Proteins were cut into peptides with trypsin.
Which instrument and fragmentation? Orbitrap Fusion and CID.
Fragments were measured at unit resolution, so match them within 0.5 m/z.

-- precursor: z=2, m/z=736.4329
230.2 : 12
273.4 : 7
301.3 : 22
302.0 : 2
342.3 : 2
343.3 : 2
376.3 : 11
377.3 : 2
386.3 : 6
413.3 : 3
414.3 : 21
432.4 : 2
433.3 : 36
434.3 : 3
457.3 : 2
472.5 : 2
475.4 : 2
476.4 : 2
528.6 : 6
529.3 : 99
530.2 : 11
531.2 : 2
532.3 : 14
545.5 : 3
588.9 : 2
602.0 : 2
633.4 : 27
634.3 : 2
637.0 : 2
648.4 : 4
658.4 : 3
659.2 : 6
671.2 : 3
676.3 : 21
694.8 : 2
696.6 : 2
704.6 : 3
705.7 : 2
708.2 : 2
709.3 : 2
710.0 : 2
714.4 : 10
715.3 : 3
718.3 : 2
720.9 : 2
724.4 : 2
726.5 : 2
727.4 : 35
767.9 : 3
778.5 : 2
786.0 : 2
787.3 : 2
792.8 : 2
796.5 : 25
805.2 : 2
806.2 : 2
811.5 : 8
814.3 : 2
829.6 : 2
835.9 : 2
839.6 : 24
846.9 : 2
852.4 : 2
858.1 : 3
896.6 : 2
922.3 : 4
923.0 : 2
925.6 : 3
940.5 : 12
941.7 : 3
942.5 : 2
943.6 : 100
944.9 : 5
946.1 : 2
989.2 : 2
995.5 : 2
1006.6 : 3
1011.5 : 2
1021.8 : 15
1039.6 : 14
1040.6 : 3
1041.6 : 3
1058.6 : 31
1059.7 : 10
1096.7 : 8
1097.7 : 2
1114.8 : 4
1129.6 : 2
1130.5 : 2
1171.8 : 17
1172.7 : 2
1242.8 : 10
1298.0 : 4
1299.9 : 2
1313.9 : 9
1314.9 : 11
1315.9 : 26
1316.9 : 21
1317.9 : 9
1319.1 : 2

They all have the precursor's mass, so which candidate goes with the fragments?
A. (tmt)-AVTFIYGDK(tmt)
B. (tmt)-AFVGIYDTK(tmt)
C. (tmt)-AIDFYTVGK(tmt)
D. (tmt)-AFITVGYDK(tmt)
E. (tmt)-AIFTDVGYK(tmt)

(tmt)-AIDFYTVGK(tmt) (C).

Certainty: 99%
Peak assignments:
273.4  a1
301.3  b1
376.3  y1
377.3  y1 iso1
386.3  a2
414.3  b2
433.3  y2
434.3  y2 iso1
529.3  b3
530.2  b3 iso1
532.3  y3
633.4  y4
634.3  y4 iso1
648.4  a4
658.4  b4-H2O
676.3  b4
727.4  p-H2O++
796.5  y5
811.5  a5
839.6  b5
925.6  y6-H2O
940.5  b6
941.7  b6 iso1
943.6  y6
1039.6  b7
1041.6  y7-NH3
1058.6  y7
1059.7  y7 iso1
1096.7  b8
1097.7  b8 iso1
1171.8  y8
1172.7  y8 iso1